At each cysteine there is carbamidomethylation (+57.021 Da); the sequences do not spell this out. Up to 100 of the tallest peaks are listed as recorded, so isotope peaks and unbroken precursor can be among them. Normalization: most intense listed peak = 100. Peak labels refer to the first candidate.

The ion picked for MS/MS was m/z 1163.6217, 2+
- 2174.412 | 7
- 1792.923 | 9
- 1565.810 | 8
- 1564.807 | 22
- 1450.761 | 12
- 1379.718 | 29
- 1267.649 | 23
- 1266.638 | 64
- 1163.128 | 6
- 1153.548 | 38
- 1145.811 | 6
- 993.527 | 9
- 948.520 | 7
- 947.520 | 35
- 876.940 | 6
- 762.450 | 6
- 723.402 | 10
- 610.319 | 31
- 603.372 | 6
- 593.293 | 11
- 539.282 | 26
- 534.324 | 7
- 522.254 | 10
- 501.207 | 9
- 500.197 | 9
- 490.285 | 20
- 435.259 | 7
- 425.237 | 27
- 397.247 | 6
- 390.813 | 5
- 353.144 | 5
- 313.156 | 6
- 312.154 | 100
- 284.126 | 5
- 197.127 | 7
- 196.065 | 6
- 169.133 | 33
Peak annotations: [(490.285, "y4"), (603.372, "y5"), (993.527, "y8"), (1153.548, "y9"), (1266.638, "y10"), (1379.718, "y11"), (1450.761, "y12"), (1564.807, "y13"), (1792.923, "y15"), (435.259, "b4"), (534.324, "b5"), (762.450, "b7"), (947.520, "b9"), (197.127, "a2"), (312.154, "internal-PVD"), (425.237, "internal-IPVD"), (539.282, "internal-PVDLN"), (610.319, "internal-PVDLNA"), (313.156, "internal-PVD 13C"), (948.520, "b9 13C"), (1267.649, "y10 13C"), (1565.810, "y13 13C")]
Match: [-17.0265]-QIIPVDLNAILCFNELTLEK - almost certain, 99%
Modifications: cyclisation to pyroglutamate on the N-terminus
Formula: C106H172N24O32S
Precursor error: -0.1 ppm
Explained intensity: 79%
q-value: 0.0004
From protein: Trehalase (TRIADDRAFT_64009, B3RZE8)
Measured neutral mass: 2325.229 Da
Order not fixed by the main ion series: Q1-P4, D6-L7, F13-E15, T17-K20

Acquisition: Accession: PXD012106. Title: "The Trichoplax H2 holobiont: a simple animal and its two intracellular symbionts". Species of origin: Trichoplax sp. H2. Conditions of this sample: material: whole animals. Proteins were subjected to digestion with trypsin. Acquired on Q Exactive with HCD.